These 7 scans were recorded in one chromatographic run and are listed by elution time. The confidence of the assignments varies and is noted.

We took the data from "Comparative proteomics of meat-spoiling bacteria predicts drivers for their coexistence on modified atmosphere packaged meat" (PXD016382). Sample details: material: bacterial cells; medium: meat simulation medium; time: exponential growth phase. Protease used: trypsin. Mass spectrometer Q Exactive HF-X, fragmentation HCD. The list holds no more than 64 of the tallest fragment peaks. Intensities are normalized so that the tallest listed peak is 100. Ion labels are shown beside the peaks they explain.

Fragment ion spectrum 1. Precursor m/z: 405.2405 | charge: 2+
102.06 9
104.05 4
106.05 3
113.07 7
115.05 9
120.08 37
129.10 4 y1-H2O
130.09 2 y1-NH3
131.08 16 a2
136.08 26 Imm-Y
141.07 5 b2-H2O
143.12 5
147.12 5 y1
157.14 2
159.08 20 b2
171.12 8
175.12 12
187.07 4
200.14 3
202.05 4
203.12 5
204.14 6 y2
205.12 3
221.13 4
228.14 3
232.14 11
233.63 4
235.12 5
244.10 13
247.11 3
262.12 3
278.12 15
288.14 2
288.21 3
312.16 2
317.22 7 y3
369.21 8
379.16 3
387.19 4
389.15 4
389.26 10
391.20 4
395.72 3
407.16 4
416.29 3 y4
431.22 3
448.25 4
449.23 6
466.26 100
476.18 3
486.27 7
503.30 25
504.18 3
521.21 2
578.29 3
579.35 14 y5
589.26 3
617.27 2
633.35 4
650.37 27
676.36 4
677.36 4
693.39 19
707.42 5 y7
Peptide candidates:
* TGAYVIGK as its M+1 isotope (95%)
Calculated mass: 807.4491 Da
Bond coverage: 7 of 7

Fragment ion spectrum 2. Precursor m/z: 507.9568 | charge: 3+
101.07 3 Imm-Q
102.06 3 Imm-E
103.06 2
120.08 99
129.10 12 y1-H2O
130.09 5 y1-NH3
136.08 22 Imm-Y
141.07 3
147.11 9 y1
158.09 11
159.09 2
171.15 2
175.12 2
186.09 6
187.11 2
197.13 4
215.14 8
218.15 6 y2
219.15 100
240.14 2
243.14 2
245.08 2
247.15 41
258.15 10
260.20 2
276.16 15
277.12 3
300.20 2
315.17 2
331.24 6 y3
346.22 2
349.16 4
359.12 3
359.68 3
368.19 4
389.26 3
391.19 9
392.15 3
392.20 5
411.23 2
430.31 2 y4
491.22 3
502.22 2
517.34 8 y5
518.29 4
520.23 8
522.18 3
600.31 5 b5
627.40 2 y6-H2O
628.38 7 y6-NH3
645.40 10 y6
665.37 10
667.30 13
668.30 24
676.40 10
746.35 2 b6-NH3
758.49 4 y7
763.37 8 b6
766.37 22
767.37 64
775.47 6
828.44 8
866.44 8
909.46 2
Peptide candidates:
* LKDNEYIQSVLAK as its M+1 isotope (90%)
Calculated mass: 1519.8246 Da
Bond coverage: 8 of 12

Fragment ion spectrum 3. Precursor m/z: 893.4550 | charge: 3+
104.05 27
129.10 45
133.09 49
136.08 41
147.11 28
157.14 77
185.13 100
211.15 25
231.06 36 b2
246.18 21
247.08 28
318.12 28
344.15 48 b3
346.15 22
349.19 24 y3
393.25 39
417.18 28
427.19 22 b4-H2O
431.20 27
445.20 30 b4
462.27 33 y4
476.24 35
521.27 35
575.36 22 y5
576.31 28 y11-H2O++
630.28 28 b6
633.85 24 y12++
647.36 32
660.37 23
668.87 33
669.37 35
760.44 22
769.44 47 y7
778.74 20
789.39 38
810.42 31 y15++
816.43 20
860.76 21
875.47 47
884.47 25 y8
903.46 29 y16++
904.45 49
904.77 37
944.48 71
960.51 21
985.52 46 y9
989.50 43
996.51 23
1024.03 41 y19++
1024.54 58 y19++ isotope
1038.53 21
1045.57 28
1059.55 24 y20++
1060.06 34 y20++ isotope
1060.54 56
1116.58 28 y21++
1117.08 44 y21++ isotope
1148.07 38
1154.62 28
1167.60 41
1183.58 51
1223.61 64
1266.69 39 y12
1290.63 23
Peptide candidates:
* DDLTNAGAIWHDTPAITDGHIISSR as its M+2 isotope (99%)
Calculated mass: 2675.2940 Da
Bond coverage: 14 of 24

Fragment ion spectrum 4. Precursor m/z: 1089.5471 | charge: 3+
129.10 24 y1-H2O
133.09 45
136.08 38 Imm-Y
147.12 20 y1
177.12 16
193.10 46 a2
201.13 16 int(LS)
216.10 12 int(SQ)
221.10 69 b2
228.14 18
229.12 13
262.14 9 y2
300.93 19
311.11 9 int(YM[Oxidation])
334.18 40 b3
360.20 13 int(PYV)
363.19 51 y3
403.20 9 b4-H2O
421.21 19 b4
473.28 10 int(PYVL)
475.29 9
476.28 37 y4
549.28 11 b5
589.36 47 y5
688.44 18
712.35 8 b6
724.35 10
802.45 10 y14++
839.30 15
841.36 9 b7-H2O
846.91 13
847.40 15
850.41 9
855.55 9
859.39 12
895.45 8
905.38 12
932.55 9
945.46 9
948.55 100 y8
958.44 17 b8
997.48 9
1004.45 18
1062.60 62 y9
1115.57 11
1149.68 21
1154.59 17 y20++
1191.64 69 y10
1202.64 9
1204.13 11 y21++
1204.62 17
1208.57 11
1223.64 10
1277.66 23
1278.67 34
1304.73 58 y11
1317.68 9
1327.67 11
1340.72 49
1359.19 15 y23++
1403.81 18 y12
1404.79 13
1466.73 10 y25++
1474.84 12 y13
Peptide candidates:
* GYLSQYM[Oxidation]VTDNDKMEAVLENPYVLITDK as its M+1 isotope (99%)
Calculated mass: 3264.5570 Da
Bond coverage: 19 of 27

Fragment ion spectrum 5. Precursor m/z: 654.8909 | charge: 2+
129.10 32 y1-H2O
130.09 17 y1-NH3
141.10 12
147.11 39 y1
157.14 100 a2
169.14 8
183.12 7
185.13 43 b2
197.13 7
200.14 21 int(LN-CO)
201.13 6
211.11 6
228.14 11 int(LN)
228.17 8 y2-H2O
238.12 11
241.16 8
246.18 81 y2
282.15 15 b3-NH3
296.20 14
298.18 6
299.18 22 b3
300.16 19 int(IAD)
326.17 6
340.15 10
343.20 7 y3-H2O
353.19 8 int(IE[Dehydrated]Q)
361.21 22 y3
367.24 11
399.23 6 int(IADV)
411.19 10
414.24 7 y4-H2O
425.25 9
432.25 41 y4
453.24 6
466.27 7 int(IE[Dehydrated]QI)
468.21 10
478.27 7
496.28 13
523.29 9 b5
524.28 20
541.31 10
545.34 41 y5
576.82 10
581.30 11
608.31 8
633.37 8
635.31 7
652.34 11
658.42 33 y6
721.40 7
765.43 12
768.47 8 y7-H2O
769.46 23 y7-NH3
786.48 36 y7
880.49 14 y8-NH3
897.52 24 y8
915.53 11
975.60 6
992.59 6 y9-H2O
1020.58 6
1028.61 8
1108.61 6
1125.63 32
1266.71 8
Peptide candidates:
* ALNIE[Dehydrated]QIIADVK (90%)
Calculated mass: 1307.7449 Da
Bond coverage: 10 of 11

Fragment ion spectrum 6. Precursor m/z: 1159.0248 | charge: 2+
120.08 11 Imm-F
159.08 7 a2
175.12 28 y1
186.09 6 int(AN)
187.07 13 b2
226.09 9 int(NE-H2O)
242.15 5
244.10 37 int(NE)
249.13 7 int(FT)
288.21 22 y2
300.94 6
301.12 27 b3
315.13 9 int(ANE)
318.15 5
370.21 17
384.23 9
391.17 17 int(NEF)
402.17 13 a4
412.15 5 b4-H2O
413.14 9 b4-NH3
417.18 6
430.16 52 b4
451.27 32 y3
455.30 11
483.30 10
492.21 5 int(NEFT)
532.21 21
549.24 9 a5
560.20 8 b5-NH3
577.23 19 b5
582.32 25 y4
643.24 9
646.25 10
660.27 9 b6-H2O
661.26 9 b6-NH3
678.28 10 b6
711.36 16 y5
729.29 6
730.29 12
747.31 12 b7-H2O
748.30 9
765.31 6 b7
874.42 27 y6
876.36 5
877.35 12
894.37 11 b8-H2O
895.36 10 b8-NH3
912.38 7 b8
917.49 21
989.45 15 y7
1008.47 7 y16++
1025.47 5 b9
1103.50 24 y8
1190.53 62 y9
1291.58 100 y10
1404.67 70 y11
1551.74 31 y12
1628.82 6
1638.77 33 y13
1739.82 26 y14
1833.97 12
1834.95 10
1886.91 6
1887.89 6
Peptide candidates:
* DANEFTSFLTSNDYEMYIR as its M+1 isotope (99%)
Calculated mass: 2315.0052 Da
Bond coverage: 17 of 18

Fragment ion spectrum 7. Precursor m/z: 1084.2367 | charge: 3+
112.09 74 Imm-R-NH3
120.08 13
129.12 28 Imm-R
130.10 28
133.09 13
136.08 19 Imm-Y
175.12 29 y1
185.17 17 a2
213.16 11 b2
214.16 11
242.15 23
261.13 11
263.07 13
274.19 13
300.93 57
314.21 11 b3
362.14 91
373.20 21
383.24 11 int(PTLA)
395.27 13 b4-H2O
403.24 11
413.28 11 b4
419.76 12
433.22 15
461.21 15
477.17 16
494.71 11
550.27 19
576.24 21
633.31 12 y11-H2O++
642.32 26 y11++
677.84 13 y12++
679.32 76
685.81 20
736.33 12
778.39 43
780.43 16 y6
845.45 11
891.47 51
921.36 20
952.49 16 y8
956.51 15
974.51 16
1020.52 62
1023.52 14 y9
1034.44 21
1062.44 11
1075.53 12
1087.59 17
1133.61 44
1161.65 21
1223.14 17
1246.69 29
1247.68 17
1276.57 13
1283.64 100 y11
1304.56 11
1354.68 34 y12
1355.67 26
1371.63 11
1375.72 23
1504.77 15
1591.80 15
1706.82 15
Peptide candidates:
* LVTVLDDLIEEQTNPTLAPYAGDYEVTLR as its M+2 isotope (45%)
* LVTVLDDLIEEQTN[Deamidated]PTLAPYAGDYEVTLR as its M+1 isotope (30%)
* LVTVLDDLIEEQ[Deamidated]TNPTLAPYAGDYEVTLR as its M+1 isotope (10%)